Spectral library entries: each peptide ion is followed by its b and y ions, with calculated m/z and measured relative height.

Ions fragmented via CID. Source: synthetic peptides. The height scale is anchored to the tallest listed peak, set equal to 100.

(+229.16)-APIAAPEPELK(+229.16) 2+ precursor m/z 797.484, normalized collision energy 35
301.2073 31 b1
376.2757 11 y1
398.2601 3 b2
471.2789 2 y6++
489.3598 19 y2
506.7975 1 y7++
511.3441 14 b3
582.3813 37 b4
618.4024 1 y3
647.3844 18 y10++
653.4184 67 b5
715.4551 62 y4
750.4711 1 b6
844.4977 2 y5
879.5137 29 b7
941.5505 100 y6
1012.5876 27 y7
1083.6248 15 y8
1105.6091 11 b9
1196.7089 2 y9
1218.6931 6 b10
1293.7616 62 y10

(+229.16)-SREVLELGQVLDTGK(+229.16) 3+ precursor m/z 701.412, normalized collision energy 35
301.6766 6 b3++
317.2022 2 b1
351.2108 1 b4++
376.2757 21 y1
407.7528 2 b5++
431.2658 2 y6++
433.2972 20 y2
472.2741 15 b6++
473.3033 10 b2
523.8058 2 y8++
528.8162 7 b7++
534.3448 43 y3
557.3269 7 b8++
602.3459 6 b3
644.8691 7 y10++
649.3718 52 y4
670.8904 100 b10++
727.4324 29 b11++
750.9454 2 y12++
762.4559 42 y5
784.9459 38 b12++
814.4984 6 b5
815.4667 5 y13++
835.4697 19 b13++
861.5243 11 y6
863.9805 6 b14++
893.5172 2 y14++
943.5410 6 b6
989.5829 2 y7
1046.6044 3 y8
1056.6251 5 b7
1113.6465 4 b8
1159.6884 3 y9
1241.7051 5 b9
1340.7736 3 b10

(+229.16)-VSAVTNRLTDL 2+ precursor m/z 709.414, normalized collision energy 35
329.2386 5 b1
416.2707 2 b2
479.2876 4 b7++
487.3078 4 b3
535.8296 2 b8++
586.3762 11 b4
643.8669 100 b10++
687.4238 8 b5
801.4668 2 b6
832.4523 2 y7
931.5208 2 y8
1002.5579 2 y9
1089.5898 9 y10

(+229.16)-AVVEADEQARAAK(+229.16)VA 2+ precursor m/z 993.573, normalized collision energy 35
301.2073 8 b1
400.2757 16 b2
458.3005 2 y7++
499.3441 12 b3
522.3298 2 y8++
546.3813 10 y3
586.8511 11 y9++
617.4184 9 y4
628.3867 21 b4
644.3646 4 y10++
649.8488 3 b10++
679.8831 17 y11++
685.3673 1 b11++
688.4555 8 y5
699.4238 8 b5
744.4044 5 y12++
793.9386 3 y13++
814.4508 54 b6
843.4728 6 y14++
844.5566 11 y6
899.5148 100 b13++
915.5937 24 y7
943.4934 14 b7
949.0490 66 b14++
1043.6523 13 y8
1071.5520 5 b8
1142.5891 3 b9
1172.6949 41 y9
1287.7218 8 y10
1298.6902 5 b10
1358.7589 12 y11
1369.7273 1 b11
1440.7644 4 b12
1487.8015 11 y12
1586.8700 7 y13
1685.9384 5 y14

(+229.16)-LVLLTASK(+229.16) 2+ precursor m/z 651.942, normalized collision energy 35
343.2543 58 b1
376.2757 21 y1
442.3227 74 b2
463.3078 47 y2
534.3448 48 y3
555.4067 87 b3
635.3926 100 y4
668.4908 61 b4
748.4766 66 y5
769.5385 33 b5
840.5756 17 b6
861.5607 81 y6
927.6076 12 b7
960.6291 61 y7

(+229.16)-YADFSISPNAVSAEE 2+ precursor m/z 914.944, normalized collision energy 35
277.1030 1 y2
348.1401 1 y3
435.1722 13 y4
464.2707 2 b2
534.2406 4 y5
579.2976 9 b3
605.2777 2 y6
719.3206 2 y7
726.3660 91 b4
813.3980 19 b5
816.3734 34 y8
903.4054 56 y9
926.4821 100 b6
1013.5141 37 b7
1016.4895 3 y10
1103.5215 9 y11
1224.6099 3 b9
1250.5900 1 y12
1295.6470 10 b10
1365.6168 1 y13
1394.7153 36 b11
1481.7474 5 b12
1552.7845 9 b13

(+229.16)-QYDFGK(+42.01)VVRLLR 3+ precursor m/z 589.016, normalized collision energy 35
175.1190 2 y1
288.2030 1 y2
358.2288 3 b1
401.2871 3 y3
463.3189 1 y7++
491.8297 1 y8++
505.7609 2 b6++
521.2921 1 b2
557.3882 1 y4
565.3638 100 y9++
622.8773 2 y10++
636.3190 42 b3
682.8798 7 b9++
704.4090 6 y11++
739.4219 15 b10++
783.3875 2 b4
795.9639 26 b11++
1010.5145 2 b6
1109.5829 1 b7

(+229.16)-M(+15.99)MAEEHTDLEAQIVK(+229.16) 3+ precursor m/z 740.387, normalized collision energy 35
358.7470 1 y4++
376.2757 36 y1
377.2056 6 b1
458.7869 3 y6++
475.3441 73 y2
487.7173 5 b6++
508.2461 3 b2
515.3289 3 y7++
538.2411 9 b7++
572.8424 4 y8++
579.2832 1 b3
588.4282 35 y3
595.7546 18 b8++
623.3662 3 y9++
652.2966 24 b9++
691.8957 5 y10++
708.3258 50 b4
716.4868 72 y4
752.3365 36 b11++
756.4170 4 y11++
787.5239 25 y5
816.3658 88 b12++
820.9383 3 y12++
837.3684 4 b5
856.4568 2 y13++
872.9078 100 b13++
916.5665 13 y6
921.9771 7 y14++
922.4420 38 b14++
974.4273 5 b6
1029.6505 7 y7
1075.4750 2 b7
1144.6775 5 y8
1190.5020 2 b8
1245.7252 2 y9
1303.5859 1 b9

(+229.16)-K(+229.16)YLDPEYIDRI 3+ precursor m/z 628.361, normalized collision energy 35
288.2030 3 y2
375.7494 2 b2++
432.2914 3 b3++
453.2400 2 y7++
489.8049 100 b4++
602.8525 3 b6++
679.3774 2 y5
684.3842 1 b7++
740.9262 1 b8++
798.4397 9 b9++
863.5755 3 b3
905.4727 29 y7
978.6024 1 b4

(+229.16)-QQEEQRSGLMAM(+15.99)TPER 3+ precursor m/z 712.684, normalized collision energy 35
514.7698 10 b6++
615.3300 30 b3
643.3386 10 b9++
696.8398 70 y12++
744.3726 100 b4
761.3610 20 y13++
817.8950 10 b12++
868.4189 20 b13++
981.4666 30 b15++

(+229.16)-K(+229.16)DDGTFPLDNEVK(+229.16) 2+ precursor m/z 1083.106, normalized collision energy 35
376.2757 13 y1
475.3441 14 y2
587.4281 9 b1
604.3867 5 y3
702.4550 34 b2
718.4297 75 y4
724.3953 6 b9++
781.4167 1 b10++
817.4820 100 b3
833.4566 7 y5
845.9380 9 b11++
874.5035 3 b4
895.4723 3 b12++
946.5406 2 y6
975.5511 7 b5
1043.5934 36 y7
1122.6195 19 b6
1190.6619 9 y8
1219.6724 1 b7
1291.7096 2 y9
1332.7563 6 b8
1348.7310 73 y10
1447.7833 68 b9
1463.7579 20 y11
1561.8263 4 b10
1578.7849 5 y12
1690.8689 8 b11
1789.9373 8 b12

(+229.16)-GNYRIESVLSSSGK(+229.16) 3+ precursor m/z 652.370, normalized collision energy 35
287.1917 1 b1
360.7032 13 b4++
376.2757 13 y1
401.2346 4 b2
417.2452 3 b5++
433.2972 24 y2
481.7665 22 b6++
520.3292 30 y3
525.2825 22 b7++
561.8138 4 y9++
564.2979 6 b3
574.8167 21 b8++
607.3613 36 y4
618.3558 4 y10++
631.3588 100 b9++
674.8748 27 b10++
694.3933 58 y5
696.4064 6 y11++
718.3907 13 b11++
720.3990 3 b4
761.9068 13 b12++
777.9381 4 y12++
790.4175 10 b13++
807.4774 27 y6
833.4831 1 b5
834.9595 3 y13++
906.5458 6 y7
962.5257 3 b6
993.5778 18 y8
1049.5577 1 b7
1122.6204 1 y9
1148.6261 6 b8
1235.7045 3 y10
1261.7102 3 b9

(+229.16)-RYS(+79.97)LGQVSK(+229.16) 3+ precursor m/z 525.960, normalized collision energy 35
193.6393 4 b1++
275.1710 3 b2++
345.7210 1 y4++
358.6701 8 b3++
376.2757 16 y1
386.2713 4 b1
415.2122 1 b4++
430.7738 2 y6++
443.7229 27 b5++
463.3078 74 y2
507.7522 100 b6++
514.2729 14 y7++
549.3347 3 b2
557.2864 52 b7++
562.3762 55 y3
600.8024 2 b8++
690.4348 15 y4
747.4562 25 y5
860.5403 10 y6
886.4385 3 b5

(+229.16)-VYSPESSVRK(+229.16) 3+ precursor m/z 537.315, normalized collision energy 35
188.6415 5 y1++
316.2263 8 y3++
329.2386 21 b1
359.7423 11 y4++
376.2757 39 y1
492.3019 21 b2
516.3060 45 y7++
532.3768 8 y2
559.8220 18 y8++
579.3340 37 b3
617.8351 18 b9++
631.4453 3 y3
641.3536 100 y9++
676.3867 3 b4
718.4773 18 y4
805.5093 84 y5
892.4614 5 b6
979.4934 5 b7
1031.6046 5 y7